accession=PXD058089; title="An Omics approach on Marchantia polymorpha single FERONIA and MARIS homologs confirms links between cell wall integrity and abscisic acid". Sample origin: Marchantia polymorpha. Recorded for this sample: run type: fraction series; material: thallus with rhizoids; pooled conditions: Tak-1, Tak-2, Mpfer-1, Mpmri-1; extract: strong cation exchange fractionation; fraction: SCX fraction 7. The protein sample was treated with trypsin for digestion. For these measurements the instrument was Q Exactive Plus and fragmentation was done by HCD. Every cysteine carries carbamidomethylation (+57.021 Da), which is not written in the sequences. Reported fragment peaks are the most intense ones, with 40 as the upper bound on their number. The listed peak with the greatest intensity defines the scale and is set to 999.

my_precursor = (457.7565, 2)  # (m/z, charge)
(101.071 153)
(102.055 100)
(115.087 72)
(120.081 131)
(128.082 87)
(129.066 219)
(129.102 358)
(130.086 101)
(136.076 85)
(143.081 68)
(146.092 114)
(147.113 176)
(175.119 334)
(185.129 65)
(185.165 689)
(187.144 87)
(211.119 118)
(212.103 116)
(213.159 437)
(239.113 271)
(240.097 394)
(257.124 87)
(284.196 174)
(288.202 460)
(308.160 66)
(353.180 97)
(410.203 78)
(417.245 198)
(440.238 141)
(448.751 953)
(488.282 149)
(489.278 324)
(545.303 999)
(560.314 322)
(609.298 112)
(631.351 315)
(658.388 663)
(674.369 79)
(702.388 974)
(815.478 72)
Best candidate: QQLGAEIR
Conf.: 99%
Modifications: none | Molecular formula: C38H67N13O13 | Mass error: +0.3 ppm | Share of listed intensity explained: 50% | Bond coverage: 6 of 7 | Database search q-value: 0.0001 | Observed mass: 913.498 Da
Identified fragments:
a(1): 101.071
immonium E: 102.055
internal-GA: 129.066
y(1): 175.119
b(2)-H2O: 239.113
b(2)-NH3: 240.097
b(2): 257.124
y(2): 288.202
b(3)-NH3: 353.180
b(4)-NH3: 410.203
y(3): 417.245
precursor-H2O²⁺: 448.751
y(4): 488.282
y(5): 545.303
b(6)-H2O: 609.298
y(6): 658.388
Likely also present: VLAAAGVASR, charge 2, m/z 457.77; its peaks: b(2) 213.159, b(3) 284.196, y(5) 489.278, y(6) 560.314, y(7) 631.351, y(8) 702.388, y(9) 815.478